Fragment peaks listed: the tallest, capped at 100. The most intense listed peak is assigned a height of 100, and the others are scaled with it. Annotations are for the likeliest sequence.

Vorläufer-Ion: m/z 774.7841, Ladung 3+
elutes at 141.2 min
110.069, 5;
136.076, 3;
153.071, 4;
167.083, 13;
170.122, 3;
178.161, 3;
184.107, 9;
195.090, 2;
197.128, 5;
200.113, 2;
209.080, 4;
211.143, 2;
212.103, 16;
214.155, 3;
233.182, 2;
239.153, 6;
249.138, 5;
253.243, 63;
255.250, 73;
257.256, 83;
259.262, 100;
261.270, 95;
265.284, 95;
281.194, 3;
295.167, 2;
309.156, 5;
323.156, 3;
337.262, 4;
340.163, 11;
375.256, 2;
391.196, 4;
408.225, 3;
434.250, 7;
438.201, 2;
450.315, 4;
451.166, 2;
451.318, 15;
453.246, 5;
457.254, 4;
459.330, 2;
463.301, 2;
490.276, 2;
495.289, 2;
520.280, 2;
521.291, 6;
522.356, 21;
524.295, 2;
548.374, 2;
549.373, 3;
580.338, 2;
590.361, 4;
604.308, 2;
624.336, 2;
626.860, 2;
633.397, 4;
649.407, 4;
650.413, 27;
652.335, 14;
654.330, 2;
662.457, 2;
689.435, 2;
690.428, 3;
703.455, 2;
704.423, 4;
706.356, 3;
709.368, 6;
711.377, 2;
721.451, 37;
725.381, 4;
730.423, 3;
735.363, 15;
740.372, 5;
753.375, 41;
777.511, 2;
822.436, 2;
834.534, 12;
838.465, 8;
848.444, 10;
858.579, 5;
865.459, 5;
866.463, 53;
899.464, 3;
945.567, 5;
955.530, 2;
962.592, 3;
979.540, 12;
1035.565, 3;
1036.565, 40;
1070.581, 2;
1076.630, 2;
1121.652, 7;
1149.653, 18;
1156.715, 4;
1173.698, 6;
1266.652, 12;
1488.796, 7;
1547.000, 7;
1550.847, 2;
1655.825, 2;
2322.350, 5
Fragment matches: 451.318 [y1]; 522.356 [y2]; 650.413 [y3]; 721.451 [y4]; 834.534 [y5]; 962.592 [y6]; 1076.630 [y7]; 1173.698 [y8]; 434.250 [b1]; 521.291 [b2]; 652.335 [b3]; 753.375 [b4]; 866.463 [b5]; 979.540 [b6]; 1036.565 [b7]; 1149.653 [b8]; 1488.796 [b11]; 633.397 [y3-NH3]; 704.423 [y4-NH3]; 945.567 [y6-NH3]; 735.363 [b4-H2O]; 848.444 [b5-H2O]; 624.336 [a3]; 725.381 [a4]; 838.465 [a5]; 1121.652 [a8]; 340.163 [internal PNQ]; 453.246 [internal LPNQ]
Possible peptides:
1. [+304.2071]-ESMTLIGLPNQLAQAK[+304.2071] | confident, 99%
Modifications: a TMTpro tag on the N-terminus and a TMTpro tag on K16 | Calculated monoisotopic mass: 2321.3274 Da | Precursor mass error: +1.3 ppm | Matched intensity: 34% | Bond coverage: 15 of 15 | Precursor neutral mass: 2321.330 Da

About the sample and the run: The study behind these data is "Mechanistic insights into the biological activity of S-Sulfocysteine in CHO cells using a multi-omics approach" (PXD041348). The sample comes from Cricetulus griseus. The sample: run type: fraction series; strain: CHO-K1 GS; material: cells; extract: tryptic peptides, high pH reversed-phase fraction; fraction: fraction 4. Proteolysis: trypsin. Run on timsTOF Pro.